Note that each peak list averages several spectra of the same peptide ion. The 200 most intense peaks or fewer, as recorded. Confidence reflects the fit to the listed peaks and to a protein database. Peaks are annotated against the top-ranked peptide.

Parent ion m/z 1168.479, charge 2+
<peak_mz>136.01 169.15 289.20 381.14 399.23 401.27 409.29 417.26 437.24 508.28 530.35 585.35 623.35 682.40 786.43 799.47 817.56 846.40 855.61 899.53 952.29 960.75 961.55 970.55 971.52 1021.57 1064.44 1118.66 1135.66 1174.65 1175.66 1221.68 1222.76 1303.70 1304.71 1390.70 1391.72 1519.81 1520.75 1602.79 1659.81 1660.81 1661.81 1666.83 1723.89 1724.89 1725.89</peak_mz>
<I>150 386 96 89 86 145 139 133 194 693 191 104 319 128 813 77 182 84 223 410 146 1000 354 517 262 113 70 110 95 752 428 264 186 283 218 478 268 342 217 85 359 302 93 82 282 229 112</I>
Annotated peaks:
437.24  y3 +MMR
508.28  y4 +A
623.35  y5 +D
786.43  y6 +Y
899.53  y7 +I
970.55  y8 +A
1174.65  y10 +GF
1303.70  y11 +E
1390.70  y12 +S
1519.81  y13 +E
1666.83  y14 +M[+15.9949]
1723.89  y15 +G
960.75  y17^2+ +PV
417.26  b4
817.56  b8
289.20  y2-NH3
399.23  b4-H2O
799.47  b8-H2O
585.35  a6
971.52  y8 M+1
1175.66  y10 M+1
1304.71  y11 M+1
1391.72  y12 M+1
1520.75  y13 M+1
1724.89  y15 M+1
Ranked matches:
1. DDGEPVGM[+15.9949]ESEGFAIYDAMMR (near certain, 99%)
Share of listed intensity explained: 69% | Cleavages seen: 13 of 20 | Stretches of unproven order: D1-E4, P5-V6, G12-F13, M19-R21

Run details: In terms of species, the sample is from Zea mays. Fragmented by HCD. Fragment tolerance: 0.5 m/z.